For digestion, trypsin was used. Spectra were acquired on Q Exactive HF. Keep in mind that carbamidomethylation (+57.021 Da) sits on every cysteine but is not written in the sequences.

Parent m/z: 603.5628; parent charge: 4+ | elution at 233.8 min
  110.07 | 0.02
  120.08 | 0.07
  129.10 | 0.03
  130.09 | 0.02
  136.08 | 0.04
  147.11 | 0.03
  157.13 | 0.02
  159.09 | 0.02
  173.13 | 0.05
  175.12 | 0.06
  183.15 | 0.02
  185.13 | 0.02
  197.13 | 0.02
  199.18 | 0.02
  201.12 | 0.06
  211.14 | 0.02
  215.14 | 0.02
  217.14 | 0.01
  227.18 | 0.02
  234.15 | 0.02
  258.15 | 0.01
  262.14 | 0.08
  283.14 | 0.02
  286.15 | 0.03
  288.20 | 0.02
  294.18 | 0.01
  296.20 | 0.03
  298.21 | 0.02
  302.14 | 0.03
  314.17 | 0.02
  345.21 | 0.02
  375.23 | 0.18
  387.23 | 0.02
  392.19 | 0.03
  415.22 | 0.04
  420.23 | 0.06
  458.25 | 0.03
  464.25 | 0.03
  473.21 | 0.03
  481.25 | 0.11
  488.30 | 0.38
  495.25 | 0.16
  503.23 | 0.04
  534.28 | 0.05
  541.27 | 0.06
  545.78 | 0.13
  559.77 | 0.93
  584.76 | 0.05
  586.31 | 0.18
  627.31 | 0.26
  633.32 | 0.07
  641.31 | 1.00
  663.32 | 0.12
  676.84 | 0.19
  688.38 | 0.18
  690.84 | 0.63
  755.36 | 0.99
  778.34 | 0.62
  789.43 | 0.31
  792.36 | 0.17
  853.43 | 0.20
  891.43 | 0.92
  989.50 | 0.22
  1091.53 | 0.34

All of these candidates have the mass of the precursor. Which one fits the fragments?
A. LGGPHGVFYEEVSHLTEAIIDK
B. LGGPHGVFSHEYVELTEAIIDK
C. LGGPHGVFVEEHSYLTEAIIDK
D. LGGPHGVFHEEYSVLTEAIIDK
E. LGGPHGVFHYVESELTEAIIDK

Choice B (LGGPHGVFSHEYVELTEAIIDK). Matched b and y ion counts: 8 for A, 12 for B, 7 for C, 7 for D and 8 for E.

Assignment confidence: 0.99
Ions assigned:
  147.11 y1
  262.14 y2
  375.23 y3
  488.30 y4
  688.38 y6
  789.43 y7
  989.50 b10
  495.25 b10++
  559.77 b11++
  641.31 b12++
  690.84 b13++
  755.36 b14++
  129.10 y1-H2O
  130.09 y1-NH3
  853.43 b16-H2O++
  157.13 internal-AI-CO
  185.13 internal-AI
  197.13 internal-LT-H2O
  199.18 internal-II-CO
  215.14 internal-LT
  227.18 internal-II
  298.21 internal-AII
  302.14 internal-TEA
  314.17 internal-EAI
  415.22 internal-LTEA
  110.07 immonium H
  120.08 immonium F
  136.08 immonium Y